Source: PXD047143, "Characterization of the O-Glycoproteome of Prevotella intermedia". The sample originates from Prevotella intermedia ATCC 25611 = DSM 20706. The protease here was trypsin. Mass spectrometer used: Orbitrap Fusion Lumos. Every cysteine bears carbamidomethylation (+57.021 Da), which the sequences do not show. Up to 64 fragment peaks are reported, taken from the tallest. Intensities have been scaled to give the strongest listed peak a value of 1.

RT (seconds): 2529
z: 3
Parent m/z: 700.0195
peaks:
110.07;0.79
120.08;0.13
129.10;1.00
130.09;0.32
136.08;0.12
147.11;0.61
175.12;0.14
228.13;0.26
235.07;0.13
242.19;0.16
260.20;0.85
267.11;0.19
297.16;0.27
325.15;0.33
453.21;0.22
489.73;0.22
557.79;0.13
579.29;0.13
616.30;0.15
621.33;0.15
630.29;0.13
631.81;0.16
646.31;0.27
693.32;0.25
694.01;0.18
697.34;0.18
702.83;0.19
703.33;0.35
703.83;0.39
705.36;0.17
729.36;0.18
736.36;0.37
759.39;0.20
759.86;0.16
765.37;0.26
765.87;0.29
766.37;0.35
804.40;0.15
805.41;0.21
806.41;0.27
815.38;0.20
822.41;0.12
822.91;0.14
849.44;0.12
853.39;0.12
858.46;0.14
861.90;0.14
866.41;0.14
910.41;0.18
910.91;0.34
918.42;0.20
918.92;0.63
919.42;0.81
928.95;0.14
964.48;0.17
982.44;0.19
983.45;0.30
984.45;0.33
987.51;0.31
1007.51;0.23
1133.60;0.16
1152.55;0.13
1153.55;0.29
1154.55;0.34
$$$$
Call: unassigned
Neutral mass: 2097.037 Da